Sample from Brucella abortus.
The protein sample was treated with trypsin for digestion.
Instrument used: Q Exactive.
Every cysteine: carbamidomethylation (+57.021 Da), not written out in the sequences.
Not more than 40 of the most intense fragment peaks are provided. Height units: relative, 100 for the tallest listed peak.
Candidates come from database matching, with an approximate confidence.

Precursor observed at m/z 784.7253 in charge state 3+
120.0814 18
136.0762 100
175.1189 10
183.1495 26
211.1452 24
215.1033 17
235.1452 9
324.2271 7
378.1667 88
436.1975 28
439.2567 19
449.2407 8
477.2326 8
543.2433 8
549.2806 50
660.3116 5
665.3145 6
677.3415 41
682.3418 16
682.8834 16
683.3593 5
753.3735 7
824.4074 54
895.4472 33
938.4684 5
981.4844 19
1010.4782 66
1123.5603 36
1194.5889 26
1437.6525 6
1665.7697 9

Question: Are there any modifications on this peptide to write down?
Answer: No modifications to list.

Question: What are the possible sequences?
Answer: VDYVPILDNEALDAFQLCTR, almost certain

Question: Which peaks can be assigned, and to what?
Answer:
m/z 175.1189: y1
m/z 436.1975: y3
m/z 549.2806: y4
m/z 677.3415: y5
m/z 824.4074: y6
m/z 895.4472: y7
m/z 1010.4782: y8
m/z 1123.5603: y9
m/z 1194.5889: y10
m/z 938.4684: y16++
m/z 215.1033: b2
m/z 378.1667: b3
m/z 477.2326: b4
m/z 660.3116: y5-NH3
m/z 449.2407: a4
m/z 183.1495: PI-CO internal
m/z 211.1452: PI internal
m/z 324.2271: PIL internal
m/z 439.2567: PILD internal
m/z 682.3418: PILDNE internal
m/z 120.0814: imm. F
m/z 136.0762: imm. Y

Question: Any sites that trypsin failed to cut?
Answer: No site was missed.

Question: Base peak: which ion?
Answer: m/z 136.0762 is due to imm. Y, that is, the immonium ion of tyrosine.

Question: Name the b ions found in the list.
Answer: b2, b3 and b4.

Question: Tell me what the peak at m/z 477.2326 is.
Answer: At m/z 477.2326 the ion is b4, which denotes the first 4 residues (VDYV), charge 1+.